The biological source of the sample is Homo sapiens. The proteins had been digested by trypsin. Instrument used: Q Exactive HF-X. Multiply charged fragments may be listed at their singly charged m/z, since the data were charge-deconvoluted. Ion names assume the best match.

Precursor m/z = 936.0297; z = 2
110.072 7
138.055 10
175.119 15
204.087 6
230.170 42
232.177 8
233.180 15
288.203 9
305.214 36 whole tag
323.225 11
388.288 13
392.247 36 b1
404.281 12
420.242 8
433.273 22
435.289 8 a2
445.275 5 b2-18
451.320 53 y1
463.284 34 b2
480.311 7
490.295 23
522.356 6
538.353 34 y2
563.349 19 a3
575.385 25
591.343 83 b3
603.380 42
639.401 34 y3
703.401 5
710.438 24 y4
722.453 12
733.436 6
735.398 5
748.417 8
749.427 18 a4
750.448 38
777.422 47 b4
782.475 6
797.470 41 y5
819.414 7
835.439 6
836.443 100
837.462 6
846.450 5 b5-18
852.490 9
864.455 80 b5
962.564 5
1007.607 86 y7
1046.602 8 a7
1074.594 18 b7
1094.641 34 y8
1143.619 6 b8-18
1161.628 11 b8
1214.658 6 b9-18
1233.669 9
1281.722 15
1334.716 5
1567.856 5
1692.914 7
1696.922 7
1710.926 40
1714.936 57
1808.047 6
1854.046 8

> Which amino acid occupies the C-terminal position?
Lysine, i.e. K.

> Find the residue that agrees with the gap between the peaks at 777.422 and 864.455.
Measured gap 87.033 versus residue mass 87.032: a match to serine (S).

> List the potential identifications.
(+304.21)-SAQWSPLSATSK(+304.21) (very high, 99%)

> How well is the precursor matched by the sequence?
The computed m/z is 936.0296; the error is therefore +0.2 ppm.